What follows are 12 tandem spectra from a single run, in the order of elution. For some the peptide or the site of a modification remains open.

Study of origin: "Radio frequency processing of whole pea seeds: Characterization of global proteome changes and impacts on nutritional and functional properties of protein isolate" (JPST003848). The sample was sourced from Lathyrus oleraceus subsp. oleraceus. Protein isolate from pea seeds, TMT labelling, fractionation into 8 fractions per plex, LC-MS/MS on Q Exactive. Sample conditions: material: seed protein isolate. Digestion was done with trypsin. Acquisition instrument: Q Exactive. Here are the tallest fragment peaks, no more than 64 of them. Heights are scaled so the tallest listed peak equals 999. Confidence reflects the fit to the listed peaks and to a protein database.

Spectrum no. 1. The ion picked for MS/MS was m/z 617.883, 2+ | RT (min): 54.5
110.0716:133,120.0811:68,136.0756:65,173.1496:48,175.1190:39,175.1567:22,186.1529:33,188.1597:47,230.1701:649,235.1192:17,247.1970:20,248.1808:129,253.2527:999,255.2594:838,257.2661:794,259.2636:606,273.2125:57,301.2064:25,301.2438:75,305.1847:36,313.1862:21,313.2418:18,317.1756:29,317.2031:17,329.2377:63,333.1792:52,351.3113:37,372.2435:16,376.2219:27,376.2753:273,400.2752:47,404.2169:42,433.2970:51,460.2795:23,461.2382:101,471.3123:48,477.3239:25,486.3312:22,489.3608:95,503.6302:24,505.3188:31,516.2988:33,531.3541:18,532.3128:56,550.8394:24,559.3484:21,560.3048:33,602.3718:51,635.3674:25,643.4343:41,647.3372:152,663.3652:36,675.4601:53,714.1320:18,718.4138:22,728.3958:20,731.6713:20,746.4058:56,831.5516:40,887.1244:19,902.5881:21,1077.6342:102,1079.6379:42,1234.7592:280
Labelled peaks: y1+ 376.2753, y2+ 489.3608, y4+ 675.4601, y6+ 831.5516, y7+ 902.5881, b1+ 333.1792, b2+ 404.2169, b3+ 461.2382, b4+ 560.3048, b5+ 647.3372, b6+ 746.4058, b6-H2O+ 728.3958, a1+ 305.1847, a2+ 376.2219, a4+ 532.3128, a6+ 718.4138, prec+ 1234.7592, whole tag 230.1701
ID: [+229.1629]-CAGVSVLK[+229.1629] - fairly high, 90%

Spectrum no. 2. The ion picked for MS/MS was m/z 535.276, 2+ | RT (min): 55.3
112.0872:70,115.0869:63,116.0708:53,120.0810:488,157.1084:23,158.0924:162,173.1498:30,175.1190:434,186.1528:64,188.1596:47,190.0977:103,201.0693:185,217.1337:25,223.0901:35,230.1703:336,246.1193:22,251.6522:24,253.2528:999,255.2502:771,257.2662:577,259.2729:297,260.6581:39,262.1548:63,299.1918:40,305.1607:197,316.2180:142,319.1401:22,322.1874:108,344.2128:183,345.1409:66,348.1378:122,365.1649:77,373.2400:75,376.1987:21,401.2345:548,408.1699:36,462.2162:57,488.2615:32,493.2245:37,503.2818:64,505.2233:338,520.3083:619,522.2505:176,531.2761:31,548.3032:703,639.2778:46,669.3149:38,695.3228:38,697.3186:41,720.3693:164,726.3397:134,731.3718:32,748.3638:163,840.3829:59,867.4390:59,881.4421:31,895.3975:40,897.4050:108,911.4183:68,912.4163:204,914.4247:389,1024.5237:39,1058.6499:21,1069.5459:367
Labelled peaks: y1+ 175.1190, y2+ 322.1874, y4+ 522.2505, y5+ 669.3149, y6+ 726.3397, b1+ 344.2128, b2+ 401.2345, b3+ 548.3032, b5+ 748.3638, y1-H2O+ 157.1084, y1-NH3+ 158.0924, y2-NH3+ 305.1607, y3-NH3+ 408.1699, y4-NH3+ 505.2233, b3-NH3+ 531.2761, a1+ 316.2180, a2+ 373.2400, a3+ 520.3083, a5+ 720.3693, prec+ 1069.5459, PC internal 201.0693, FPC internal 348.1378, Imm-R-NH3 112.0872, Imm-F 120.0810, whole tag 230.1703
ID: [+229.1629]-NGFPCFR - medium, 65%

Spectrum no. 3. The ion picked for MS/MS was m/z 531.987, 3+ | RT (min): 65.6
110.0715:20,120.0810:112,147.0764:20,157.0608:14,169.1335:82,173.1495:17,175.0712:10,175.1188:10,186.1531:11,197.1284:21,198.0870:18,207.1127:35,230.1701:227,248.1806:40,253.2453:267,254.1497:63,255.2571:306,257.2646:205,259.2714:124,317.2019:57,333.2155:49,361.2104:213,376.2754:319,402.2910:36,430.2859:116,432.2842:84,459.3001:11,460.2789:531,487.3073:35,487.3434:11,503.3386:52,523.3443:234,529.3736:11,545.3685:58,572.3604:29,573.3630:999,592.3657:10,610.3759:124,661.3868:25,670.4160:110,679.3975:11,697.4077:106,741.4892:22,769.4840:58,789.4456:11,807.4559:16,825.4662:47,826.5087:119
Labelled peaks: y1+ 376.2754, y2+ 523.3443, y3+ 610.3759, y4+ 697.4077, y6+ 825.4662, b1+ 361.2104, b2+ 460.2789, b3+ 573.3630, b4+ 670.4160, b5+ 769.4840, b6+ 826.5087, y3-H2O+ 592.3657, y4-H2O+ 679.3975, y6-H2O+ 807.4559, a1+ 333.2155, a2+ 432.2842, a3+ 545.3685, a5+ 741.4892, SS-CO internal 147.0764, SS-H2O internal 157.0608, PV-CO internal 169.1335, SS internal 175.0712, PV internal 197.1284, PVG internal 254.1497, Imm-F 120.0810, whole tag 230.1701
ID: (tmt)-MVLPVGASSFK(tmt) - high, 99%
Intensity explained: 72% | Order not shown by the fragments: none

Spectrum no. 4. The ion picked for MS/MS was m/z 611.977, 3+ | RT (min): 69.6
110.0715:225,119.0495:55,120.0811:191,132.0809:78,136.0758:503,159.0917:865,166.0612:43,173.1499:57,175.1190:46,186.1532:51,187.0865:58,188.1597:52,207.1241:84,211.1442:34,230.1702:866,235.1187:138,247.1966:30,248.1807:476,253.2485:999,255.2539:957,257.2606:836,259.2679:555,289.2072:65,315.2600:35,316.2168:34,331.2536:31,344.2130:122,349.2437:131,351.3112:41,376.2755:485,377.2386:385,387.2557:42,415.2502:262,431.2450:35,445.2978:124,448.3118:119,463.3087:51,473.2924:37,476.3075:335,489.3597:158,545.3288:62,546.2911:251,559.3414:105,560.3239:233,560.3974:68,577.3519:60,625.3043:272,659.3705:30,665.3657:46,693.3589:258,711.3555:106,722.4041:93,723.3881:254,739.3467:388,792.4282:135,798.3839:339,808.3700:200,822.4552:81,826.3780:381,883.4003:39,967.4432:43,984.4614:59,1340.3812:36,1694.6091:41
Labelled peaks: no ion series assigned
ID: unassigned

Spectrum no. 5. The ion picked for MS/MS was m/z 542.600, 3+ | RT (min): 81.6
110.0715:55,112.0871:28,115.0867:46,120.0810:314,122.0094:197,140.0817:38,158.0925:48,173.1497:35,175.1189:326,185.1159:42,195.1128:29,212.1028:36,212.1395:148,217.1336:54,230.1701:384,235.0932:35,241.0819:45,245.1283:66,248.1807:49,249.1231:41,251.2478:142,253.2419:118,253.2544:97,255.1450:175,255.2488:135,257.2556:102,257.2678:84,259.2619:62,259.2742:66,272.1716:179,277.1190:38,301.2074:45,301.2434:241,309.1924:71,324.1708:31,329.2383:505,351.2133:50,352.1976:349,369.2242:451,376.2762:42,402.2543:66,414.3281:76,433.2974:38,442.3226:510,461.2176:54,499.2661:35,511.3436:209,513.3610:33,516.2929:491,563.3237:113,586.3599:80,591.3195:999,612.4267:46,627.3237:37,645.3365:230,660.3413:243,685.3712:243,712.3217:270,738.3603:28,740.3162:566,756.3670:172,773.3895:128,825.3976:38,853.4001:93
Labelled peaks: y1+ 175.1189, y2+ 272.1716, y3+ 369.2242, y3++ 185.1159, y4+ 516.2929, y5+ 645.3365, y6+ 773.3895, b1+ 329.2383, b2+ 442.3226, b3+ 591.3195, b4+ 740.3162, b5+ 853.4001, y1-NH3+ 158.0925, y2-NH3+ 255.1450, y3-H2O+ 351.2133, y3-NH3+ 352.1976, y4-NH3+ 499.2661, y5-H2O+ 627.3237, y6-NH3+ 756.3670, a1+ 301.2434, a2+ 414.3281, a3+ 563.3237, a4+ 712.3217, PP internal 195.1128, FP-CO internal 217.1336, FP internal 245.1283, EF-CO internal 249.1231, EF internal 277.1190, Imm-R-NH3 112.0871, Imm-F 120.0810, whole tag 230.1701
ID: [+229.1629]-VIC[+45.9877]C[+45.9877]LQEFPPR - fairly high, 90%

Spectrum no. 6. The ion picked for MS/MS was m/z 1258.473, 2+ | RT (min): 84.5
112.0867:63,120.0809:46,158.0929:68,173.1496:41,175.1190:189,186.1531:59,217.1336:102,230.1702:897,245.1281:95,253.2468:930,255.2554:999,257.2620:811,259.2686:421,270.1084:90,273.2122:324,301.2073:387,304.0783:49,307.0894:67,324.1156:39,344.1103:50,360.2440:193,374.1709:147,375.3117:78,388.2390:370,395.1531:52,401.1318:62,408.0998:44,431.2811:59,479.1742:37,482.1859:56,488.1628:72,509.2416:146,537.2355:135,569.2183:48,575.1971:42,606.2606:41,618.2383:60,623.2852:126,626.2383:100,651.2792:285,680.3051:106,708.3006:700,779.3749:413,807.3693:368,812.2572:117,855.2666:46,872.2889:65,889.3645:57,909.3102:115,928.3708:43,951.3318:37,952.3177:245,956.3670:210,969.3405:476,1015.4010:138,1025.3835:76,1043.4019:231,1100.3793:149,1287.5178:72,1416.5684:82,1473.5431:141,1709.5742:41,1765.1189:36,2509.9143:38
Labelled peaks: y1+ 175.1190, y2+ 324.1156, y3+ 395.1531, y4+ 482.1859, y5+ 569.2183, y6+ 626.2383, y8+ 872.2889, y9+ 969.3405, y10+ 1100.3793, y13+ 1473.5431, y15+ 1709.5742, b1+ 301.2073, b2+ 388.2390, b3+ 537.2355, b4+ 651.2792, b5+ 708.3006, b6+ 807.3693, b7+ 956.3670, b8+ 1043.4019, b10+ 1287.5178, b11+ 1416.5684, y1-NH3+ 158.0929, y2-NH3+ 307.0894, y8-NH3+ 855.2666, y9-H2O+ 951.3318, y9-NH3+ 952.3177, b8-H2O+ 1025.3835, a1+ 273.2122, a2+ 360.2440, a3+ 509.2416, a4+ 623.2852, a5+ 680.3051, a6+ 779.3749, a7+ 928.3708, a8+ 1015.4010, PF-CO internal 217.1336, PF internal 245.1281, PC[+45.9877]G internal 304.0783, PPC[+45.9877] internal 344.1103, PFE internal 374.1709, PPC[+45.9877]G internal 401.1318, SC[+45.9877]NG internal 408.0998, PPC[+45.9877]GS internal 488.1628, PPC[+45.9877]GSS internal 575.1971, Imm-R-NH3 112.0867, Imm-F 120.0809, whole tag 230.1702
ID: [+229.1629]-ASC[+45.9877]NGVC[+45.9877]SPFEMPPC[+45.9877]GSSAC[+45.9877]R - fairly high, 90%

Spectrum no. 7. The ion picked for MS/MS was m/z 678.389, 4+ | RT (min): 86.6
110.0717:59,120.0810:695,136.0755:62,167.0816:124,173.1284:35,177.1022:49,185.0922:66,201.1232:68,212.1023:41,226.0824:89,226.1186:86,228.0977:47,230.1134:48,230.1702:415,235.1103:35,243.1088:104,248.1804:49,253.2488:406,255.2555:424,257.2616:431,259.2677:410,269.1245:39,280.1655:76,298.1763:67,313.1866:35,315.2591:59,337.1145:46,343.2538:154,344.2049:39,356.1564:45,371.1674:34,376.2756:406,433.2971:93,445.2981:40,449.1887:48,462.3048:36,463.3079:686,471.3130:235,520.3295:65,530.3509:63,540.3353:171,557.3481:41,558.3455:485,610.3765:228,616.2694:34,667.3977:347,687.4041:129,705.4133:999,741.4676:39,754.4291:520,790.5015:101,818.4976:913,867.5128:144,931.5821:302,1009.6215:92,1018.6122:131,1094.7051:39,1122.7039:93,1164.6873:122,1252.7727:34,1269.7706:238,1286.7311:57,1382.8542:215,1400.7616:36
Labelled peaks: y1+ 376.2756, y2+ 463.3079, y3+ 610.3765, y4+ 667.3977, y5+ 754.4291, y6+ 867.5128, y9+ 1164.6873, b1+ 343.2538, b2+ 471.3130, b3+ 558.3455, b4+ 705.4133, b5+ 818.4976, b6+ 931.5821, b7+ 1018.6122, y2-H2O+ 445.2981, b3-H2O+ 540.3353, b4-H2O+ 687.4041, b10-H2O+ 1286.7311, b11-H2O+ 1400.7616, a1+ 315.2591, a3+ 530.3509, a5+ 790.5015, PS-H2O internal 167.0816, LS-CO internal 173.1284, PS internal 185.0922, LS internal 201.1232, TQ-H2O internal 212.1023, QP internal 226.1186, TQ internal 230.1134, QN internal 243.1088, PSL-H2O internal 280.1655, PSL internal 298.1763, QNQ internal 371.1674, Imm-F 120.0810, whole tag 230.1702
ID: (tmt)-LQSFLLSGTQNQPSLLSGFSK(tmt) - high, 99%
Intensity explained: 71% | Order not shown by the fragments: G8-Q12, P13-L15

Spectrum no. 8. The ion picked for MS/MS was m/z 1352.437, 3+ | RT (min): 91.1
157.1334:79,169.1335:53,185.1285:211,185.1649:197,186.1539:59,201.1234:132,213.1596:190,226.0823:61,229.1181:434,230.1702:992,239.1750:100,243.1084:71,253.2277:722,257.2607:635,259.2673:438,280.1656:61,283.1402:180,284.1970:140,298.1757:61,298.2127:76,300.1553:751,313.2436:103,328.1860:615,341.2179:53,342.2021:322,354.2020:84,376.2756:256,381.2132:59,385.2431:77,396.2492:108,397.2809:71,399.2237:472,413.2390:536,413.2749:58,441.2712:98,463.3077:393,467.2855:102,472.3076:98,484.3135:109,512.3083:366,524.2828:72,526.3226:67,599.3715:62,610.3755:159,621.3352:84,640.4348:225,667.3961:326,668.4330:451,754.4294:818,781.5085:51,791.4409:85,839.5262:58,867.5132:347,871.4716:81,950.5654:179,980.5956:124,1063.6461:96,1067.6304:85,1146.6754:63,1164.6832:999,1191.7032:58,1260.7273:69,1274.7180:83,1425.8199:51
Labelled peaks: y1+ 376.2756, y2+ 463.3077, y3+ 610.3755, y4+ 667.3961, y5+ 754.4294, y6+ 867.5132, y7+ 980.5956, y8+ 1067.6304, y9+ 1164.6832, b2+ 213.1596, b3+ 328.1860, b4+ 441.2712, b5+ 512.3083, y9-H2O+ 1146.6754, a2+ 185.1649, a4+ 413.2749, a5+ 484.3135, PSL-H2O internal 280.1656, PGQ internal 283.1402, PSL internal 298.1757, LAI internal 298.2127, DLA internal 300.1553, LDL internal 342.2021, LDLA internal 413.2390, PGQLQ internal 524.2828, PVNK(tmt) internal 668.4330, whole tag 230.1702
ID: VLDLAIPVNK(tmt)PGQLQSFLLSGTQNQPSLLSGFSK(tmt) - fairly high, 90%
Intensity explained: 61% | Order not shown by the fragments: V1-L2, I6-Q25

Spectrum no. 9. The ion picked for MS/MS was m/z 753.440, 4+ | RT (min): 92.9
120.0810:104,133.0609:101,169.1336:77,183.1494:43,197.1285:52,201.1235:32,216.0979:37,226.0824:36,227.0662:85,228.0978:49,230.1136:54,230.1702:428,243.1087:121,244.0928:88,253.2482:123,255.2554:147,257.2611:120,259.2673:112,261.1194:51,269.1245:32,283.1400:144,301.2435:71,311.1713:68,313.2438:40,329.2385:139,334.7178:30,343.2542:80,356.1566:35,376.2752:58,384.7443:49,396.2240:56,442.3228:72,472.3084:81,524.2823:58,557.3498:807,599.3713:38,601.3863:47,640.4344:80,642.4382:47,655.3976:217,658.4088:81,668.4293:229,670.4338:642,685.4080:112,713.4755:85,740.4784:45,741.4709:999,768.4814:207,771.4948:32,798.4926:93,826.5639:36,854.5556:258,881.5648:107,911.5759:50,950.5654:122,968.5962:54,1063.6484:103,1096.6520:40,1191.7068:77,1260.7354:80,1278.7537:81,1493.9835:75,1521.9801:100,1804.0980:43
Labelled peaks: y1+ 133.0609, y2+ 261.1194, b1+ 329.2385, b2+ 442.3228, b3+ 557.3498, b4+ 670.4338, b5+ 741.4709, b6+ 854.5556, b10+ 1521.9801, b13+ 1804.0980, y2-H2O+ 243.1087, y2-NH3+ 244.0928, a1+ 301.2435, a4+ 642.4382, a5+ 713.4755, a6+ 826.5639, a10+ 1493.9835, PV-CO internal 169.1336, PV internal 197.1285, LS internal 201.1235, QS internal 216.0979, TQ internal 230.1136, PGQ internal 283.1400, PVN internal 311.1713, PGQL internal 396.2240, NK(tmt) internal 472.3084, PGQLQ internal 524.2823, PVNK(tmt) internal 668.4293, Imm-F 120.0810, whole tag 230.1702
ID: (tmt)-VLDLAIPVNK(tmt)PGQLQSFLLSGTQN - fairly high, 90%
Intensity explained: 66% | Order not shown by the fragments: P7-K10, P11-Q13, L14-T22

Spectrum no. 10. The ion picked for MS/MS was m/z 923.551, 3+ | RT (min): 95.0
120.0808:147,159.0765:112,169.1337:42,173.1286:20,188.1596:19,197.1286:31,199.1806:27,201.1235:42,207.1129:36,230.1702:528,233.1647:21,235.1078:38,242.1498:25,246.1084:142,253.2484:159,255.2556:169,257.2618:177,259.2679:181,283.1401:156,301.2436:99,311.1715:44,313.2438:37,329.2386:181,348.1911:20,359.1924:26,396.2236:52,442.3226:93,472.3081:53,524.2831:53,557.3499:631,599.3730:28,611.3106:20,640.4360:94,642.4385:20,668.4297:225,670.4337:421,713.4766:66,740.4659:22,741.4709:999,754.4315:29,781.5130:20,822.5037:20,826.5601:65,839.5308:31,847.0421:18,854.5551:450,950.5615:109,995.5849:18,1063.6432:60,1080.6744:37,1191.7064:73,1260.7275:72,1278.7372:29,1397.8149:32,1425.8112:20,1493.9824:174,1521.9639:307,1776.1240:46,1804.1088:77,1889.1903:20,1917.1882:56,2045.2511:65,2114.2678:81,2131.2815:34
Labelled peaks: b1+ 329.2386, b2+ 442.3226, b3+ 557.3499, b4+ 670.4337, b5+ 741.4709, b6+ 854.5551, b10+ 1521.9639, b13+ 1804.1088, b14+ 1917.1882, b15+ 2045.2511, y2-H2O+ 159.0765, y3-H2O+ 246.1084, y4-H2O+ 359.1924, b16-H2O+ 2114.2678, a1+ 301.2436, a4+ 642.4385, a5+ 713.4766, a6+ 826.5601, a10+ 1493.9824, a13+ 1776.1240, a14+ 1889.1903, PV-CO internal 169.1337, LS-CO internal 173.1286, PV internal 197.1286, LS internal 201.1235, SF-CO internal 207.1129, SF internal 235.1078, QL internal 242.1498, PGQ internal 283.1401, PVN internal 311.1715, SFL internal 348.1911, PGQL internal 396.2236, NK(tmt) internal 472.3081, PGQLQ internal 524.2831, PGQLQS internal 611.3106, PVNK(tmt) internal 668.4297, PVNK(tmt)PG internal 822.5037, Imm-F 120.0808, whole tag 230.1702
ID: (tmt)-VLDLAIPVNK(tmt)PGQLQSFLLSGT - fairly high, 90%
Intensity explained: 79% | Order not shown by the fragments: P7-K10, P11-Q13, S16-T22

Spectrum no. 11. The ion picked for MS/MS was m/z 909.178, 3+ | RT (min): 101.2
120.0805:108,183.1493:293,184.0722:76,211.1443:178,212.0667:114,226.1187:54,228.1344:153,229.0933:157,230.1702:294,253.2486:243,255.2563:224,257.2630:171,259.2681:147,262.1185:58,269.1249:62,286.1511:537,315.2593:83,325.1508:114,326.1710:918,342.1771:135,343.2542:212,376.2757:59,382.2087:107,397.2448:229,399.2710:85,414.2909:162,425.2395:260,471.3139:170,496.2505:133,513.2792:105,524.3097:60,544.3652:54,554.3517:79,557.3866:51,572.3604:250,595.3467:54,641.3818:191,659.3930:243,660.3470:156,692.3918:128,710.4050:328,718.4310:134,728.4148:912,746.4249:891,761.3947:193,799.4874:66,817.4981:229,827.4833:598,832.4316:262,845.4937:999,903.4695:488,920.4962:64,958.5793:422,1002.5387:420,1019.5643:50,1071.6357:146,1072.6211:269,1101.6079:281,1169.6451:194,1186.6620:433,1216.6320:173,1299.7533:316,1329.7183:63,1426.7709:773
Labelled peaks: no ion series assigned
ID: none found

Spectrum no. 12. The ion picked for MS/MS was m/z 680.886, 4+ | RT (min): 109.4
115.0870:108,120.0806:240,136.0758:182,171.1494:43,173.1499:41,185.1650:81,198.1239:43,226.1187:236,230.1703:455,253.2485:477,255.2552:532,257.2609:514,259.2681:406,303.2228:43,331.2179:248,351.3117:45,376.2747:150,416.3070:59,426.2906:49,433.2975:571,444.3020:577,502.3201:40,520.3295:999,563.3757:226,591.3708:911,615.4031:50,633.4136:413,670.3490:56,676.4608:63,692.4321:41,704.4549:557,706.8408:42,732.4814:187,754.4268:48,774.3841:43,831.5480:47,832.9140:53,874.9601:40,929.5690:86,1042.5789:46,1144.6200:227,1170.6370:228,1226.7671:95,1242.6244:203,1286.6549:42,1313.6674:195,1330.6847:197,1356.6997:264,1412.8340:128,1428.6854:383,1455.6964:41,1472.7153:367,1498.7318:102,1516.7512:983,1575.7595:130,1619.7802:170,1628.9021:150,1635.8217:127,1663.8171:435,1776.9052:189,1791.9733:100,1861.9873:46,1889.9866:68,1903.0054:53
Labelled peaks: y1+ 376.2747, y2+ 433.2975, y3+ 520.3295, y4+ 633.4136, y5+ 732.4814, y6+ 831.5480, y13+ 1628.9021, y14+ 1791.9733, b1+ 331.2179, b2+ 444.3020, b3+ 591.3708, b4+ 704.4549, b6+ 929.5690, b9+ 1330.6847, b11+ 1516.7512, b12+ 1663.8171, b13+ 1776.9052, b14+ 1889.9866, y3-H2O+ 502.3201, y4-H2O+ 615.4031, y15-NH3+ 1903.0054, b2-H2O+ 426.2906, b9-NH3+ 1313.6674, b11-H2O+ 1498.7318, a1+ 303.2228, a2+ 416.3070, a3+ 563.3757, a4+ 676.4608, a12+ 1635.8217, a14+ 1861.9873, PQ-CO internal 198.1239, PQ internal 226.1187, Imm-F 120.0806, Imm-Y 136.0758, whole tag 230.1703
ID: (tmt)-TLFLPQYTDADFILVVLSGK(tmt) with a sodium ion in place of a proton (+21.982 Da); the site is not settled - low, 45% or (tmt)-TIFLPQYTDADFILVVLSGK(tmt) and a sodium ion in place of a proton (+21.982 Da), position not fixed by the fragments - low, 45%